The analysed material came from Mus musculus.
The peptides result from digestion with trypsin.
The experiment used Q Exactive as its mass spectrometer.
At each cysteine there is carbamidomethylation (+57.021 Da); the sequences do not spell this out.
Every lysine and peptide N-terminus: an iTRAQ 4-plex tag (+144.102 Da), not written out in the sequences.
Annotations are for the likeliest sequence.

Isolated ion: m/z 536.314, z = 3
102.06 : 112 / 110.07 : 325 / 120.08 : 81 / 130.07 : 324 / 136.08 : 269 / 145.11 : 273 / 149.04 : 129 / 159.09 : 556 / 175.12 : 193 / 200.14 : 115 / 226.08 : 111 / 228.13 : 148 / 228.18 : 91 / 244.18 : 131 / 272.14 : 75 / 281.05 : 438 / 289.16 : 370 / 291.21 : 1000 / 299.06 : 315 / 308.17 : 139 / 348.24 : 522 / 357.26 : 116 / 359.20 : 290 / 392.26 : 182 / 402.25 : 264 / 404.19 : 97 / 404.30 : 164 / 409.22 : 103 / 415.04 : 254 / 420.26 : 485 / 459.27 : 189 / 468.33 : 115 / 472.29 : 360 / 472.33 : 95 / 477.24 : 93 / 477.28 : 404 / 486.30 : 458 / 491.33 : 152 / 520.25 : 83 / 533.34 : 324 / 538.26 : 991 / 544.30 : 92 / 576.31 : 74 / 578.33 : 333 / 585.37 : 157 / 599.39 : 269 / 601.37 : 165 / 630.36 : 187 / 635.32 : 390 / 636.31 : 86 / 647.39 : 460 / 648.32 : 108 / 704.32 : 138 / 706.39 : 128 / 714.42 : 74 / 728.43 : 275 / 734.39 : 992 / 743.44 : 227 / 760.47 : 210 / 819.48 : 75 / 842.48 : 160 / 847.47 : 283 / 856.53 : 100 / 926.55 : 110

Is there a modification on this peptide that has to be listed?
No, none to report.

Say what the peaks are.
291.21: y1
420.26: y2
533.34: y3
647.39: y4
760.47: y5
308.17: b1
409.22: b2
538.26: b3
635.32: b4
734.39: b5
847.47: b6
402.25: y2-H2O
630.36: y4-NH3
743.44: y5-NH3
856.53: y6-NH3
520.25: b3-H2O
706.39: a5
819.48: a6
200.14: internal LN-CO
228.13: internal LN
102.06: immonium E
136.08: immonium Y
145.11: cleaved tag

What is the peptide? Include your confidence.
1. YTEPVILNLEK (high)

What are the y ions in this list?
y1, y2, y3, y4 and y5.